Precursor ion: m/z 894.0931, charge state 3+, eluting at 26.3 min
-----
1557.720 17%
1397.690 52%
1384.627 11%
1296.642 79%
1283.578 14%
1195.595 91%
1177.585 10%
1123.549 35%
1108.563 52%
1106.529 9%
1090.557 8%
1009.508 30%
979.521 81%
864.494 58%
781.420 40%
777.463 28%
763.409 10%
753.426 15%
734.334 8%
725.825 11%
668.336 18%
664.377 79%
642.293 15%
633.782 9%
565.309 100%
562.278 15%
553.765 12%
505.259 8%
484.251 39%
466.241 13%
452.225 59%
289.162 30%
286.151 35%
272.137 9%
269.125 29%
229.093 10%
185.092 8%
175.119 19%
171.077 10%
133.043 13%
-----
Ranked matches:
1) ERPTPSLNNNC[+57.0215]TTSEDSLVLYNR	confident
Elemental formula: C110H178N34O42S | Bonds covered: 18 of 22 | Protein match: Bifunctional glutamate/proline--tRNA ligase (EPRS1, P07814) | Organism: Homo sapiens | Neutral mass: 2679.257 Da
Assigned peaks:
y1: 175.12
y2: 289.16
y3: 452.23
y4: 565.31
y5: 664.38
y6: 777.46
y7: 864.49
y8: 979.52
y9: 1108.56
y10: 1195.60
y11: 1296.64
y12: 1397.69
y13: 1557.72
b2: 286.15
b4: 484.25
b6: 668.34
b7: 781.42
b9: 1009.51
b9^2: 505.26
b10: 1123.55
b10^2: 562.28
b11: 1283.58
b11^2: 642.29
b12: 1384.63
y2-NH3: 272.14
y9-H2O: 1090.56
y10-H2O: 1177.59
b2-NH3: 269.13
b4-H2O: 466.24
b7-H2O: 763.41
b10-NH3: 1106.53
b10-NH3^2: 553.77
b11-NH3^2: 633.78
b13-H2O^2: 734.33
a7: 753.43
internal-PS: 185.09
internal-NN: 229.09
immonium C(cam): 133.04

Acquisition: Organism(s): Homo sapiens. Sample details: material: stress granule immunoprecipitate; genotype: FUS P525L; treatment: anti-GFP pull-down (GFP-G3BP1); stress: sodium arsenite 0.5 mM. Proteins were proteolysed with trypsin. Instrument: Orbitrap Exploris 480, HCD.